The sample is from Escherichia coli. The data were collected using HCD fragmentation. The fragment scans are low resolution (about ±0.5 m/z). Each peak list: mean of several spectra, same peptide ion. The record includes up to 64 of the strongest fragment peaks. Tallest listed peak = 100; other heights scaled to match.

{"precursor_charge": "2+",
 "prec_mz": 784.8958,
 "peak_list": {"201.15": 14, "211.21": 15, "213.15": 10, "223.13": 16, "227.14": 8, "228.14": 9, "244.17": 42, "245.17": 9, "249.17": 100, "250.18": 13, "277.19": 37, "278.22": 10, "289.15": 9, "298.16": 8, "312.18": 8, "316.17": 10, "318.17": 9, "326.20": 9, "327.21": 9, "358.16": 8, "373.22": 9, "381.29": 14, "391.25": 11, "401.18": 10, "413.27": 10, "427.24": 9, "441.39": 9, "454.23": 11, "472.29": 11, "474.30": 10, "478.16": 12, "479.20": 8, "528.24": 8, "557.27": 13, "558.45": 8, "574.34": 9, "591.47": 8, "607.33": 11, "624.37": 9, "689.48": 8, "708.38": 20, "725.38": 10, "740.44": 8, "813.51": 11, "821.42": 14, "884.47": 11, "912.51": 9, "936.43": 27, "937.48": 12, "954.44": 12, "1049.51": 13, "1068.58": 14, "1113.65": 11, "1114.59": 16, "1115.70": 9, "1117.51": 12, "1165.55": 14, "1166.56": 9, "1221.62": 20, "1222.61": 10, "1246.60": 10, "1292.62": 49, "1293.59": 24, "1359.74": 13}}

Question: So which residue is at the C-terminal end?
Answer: Lysine (K)

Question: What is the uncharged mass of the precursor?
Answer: The m/z less the proton mass (1.00728), all multiplied by 2, is 1567.777 Da.

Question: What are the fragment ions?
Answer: 227.14: y2-NH3 | 244.17: y2 | 249.17: a2 | 277.19: b2 | 373.22: y3-H2O | 391.25: y3 | 478.16: y4 | 607.33: y5 | 708.38: y6 | 821.42: y7 | 936.43: y8 | 937.48: y8 iso1 | 1049.51: y9 | 1221.62: y11 | 1222.61: y11 iso1 | 1292.62: y12 | 1293.59: y12 iso1

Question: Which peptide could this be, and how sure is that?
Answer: YLAGDIDITESFPK
Match confidence: confident, 99%

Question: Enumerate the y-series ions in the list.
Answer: y2, y3, y4, y5, y6, y7, y8, y9, y11 and y12.

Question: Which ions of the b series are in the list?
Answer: b2.